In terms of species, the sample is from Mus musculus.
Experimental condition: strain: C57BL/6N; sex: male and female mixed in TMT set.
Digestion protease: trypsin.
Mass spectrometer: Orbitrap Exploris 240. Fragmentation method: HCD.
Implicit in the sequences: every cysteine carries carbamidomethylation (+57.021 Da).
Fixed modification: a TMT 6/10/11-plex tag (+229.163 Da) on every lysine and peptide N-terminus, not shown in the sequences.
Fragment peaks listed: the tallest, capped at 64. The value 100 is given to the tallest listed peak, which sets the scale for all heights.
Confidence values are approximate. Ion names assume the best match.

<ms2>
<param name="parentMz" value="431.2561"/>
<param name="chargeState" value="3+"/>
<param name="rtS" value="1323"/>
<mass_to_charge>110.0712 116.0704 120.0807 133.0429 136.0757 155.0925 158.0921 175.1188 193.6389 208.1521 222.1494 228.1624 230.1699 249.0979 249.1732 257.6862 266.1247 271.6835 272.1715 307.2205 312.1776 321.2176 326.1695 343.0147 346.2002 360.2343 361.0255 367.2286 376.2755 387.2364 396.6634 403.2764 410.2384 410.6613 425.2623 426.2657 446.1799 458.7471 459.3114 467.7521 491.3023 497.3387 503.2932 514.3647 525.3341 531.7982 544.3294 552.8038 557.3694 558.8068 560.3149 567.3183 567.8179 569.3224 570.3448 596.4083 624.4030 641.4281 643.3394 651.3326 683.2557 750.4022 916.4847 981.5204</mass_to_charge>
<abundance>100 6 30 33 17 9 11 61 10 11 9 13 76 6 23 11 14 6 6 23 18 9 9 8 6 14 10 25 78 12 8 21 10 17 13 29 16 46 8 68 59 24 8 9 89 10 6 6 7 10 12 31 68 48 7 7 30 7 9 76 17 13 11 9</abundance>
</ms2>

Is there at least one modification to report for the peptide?
No, none.

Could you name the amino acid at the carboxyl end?
K, lysine.

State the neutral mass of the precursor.
Computed: 1290.746 Da. Method: (m/z − 1.00728) × 3.

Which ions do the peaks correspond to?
{"376.2755": "y1 +K", "491.3023": "y2 +D", "651.3326": "y3 +C", "326.1695": "y3^2+", "750.4022": "y4 +V", "193.6389": "b1^2+ +R", "222.1494": "b2^2+ +G", "271.6835": "b3^2+ +V", "641.4281": "b4 +V", "321.2176": "b4^2+", "916.4847": "b6 +CD", "458.7471": "b6^2+", "426.2657": "b2-NH3", "525.3341": "b3-NH3", "624.4030": "b4-NH3", "514.3647": "a3", "133.0429": "immonium C(cam)", "230.1699": "tag ion"}

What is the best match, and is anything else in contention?
RGVVCDK [99%]

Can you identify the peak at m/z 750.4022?
The ion observed at m/z 750.4022 is y4. It represents the last 4 residues (VCDK), charge 1+.